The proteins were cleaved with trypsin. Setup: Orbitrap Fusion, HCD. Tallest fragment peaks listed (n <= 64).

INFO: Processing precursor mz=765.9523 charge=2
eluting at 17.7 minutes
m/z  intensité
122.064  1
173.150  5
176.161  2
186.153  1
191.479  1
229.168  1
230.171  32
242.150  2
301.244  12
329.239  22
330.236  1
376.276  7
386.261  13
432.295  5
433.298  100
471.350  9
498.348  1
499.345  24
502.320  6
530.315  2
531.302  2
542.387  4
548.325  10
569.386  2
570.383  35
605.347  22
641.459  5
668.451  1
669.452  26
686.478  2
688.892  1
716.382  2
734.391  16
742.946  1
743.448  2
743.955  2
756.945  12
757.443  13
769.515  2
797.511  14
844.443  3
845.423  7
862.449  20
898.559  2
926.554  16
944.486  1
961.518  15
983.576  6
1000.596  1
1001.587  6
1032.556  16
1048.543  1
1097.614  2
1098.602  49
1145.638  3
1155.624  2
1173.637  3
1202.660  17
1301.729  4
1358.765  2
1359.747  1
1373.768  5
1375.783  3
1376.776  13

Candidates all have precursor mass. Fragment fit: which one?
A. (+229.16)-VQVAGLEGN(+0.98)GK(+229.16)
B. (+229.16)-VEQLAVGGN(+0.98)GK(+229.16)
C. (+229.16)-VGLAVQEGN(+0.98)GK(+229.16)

Chosen: C ((+229.16)-VGLAVQEGN(+0.98)GK(+229.16)).

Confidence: very strong
Assigned peaks: 376.276 is y1, 433.298 is y2, 548.325 is y3, 605.347 is y4, 734.391 is y5, 862.449 is y6, 961.518 is y7, 1032.556 is y8, 1145.638 is y9, 1202.660 is y10, 329.239 is b1, 386.261 is b2, 499.345 is b3, 570.383 is b4, 669.452 is b5, 797.511 is b6, 926.554 is b7, 983.576 is b8, 1098.602 is b9, 1155.624 is b10, 530.315 is y3-18, 531.302 is y3-17, 716.382 is y5-18, 844.443 is y6-18, 845.423 is y6-17, 944.486 is y7-17, 301.244 is a1, 471.350 is a3, 542.387 is a4, 641.459 is a5, 769.515 is a6, 898.559 is a7, 756.945 is prec-18^2, 757.443 is prec-17^2, 242.150 is int GLA, 230.171 is cleaved tag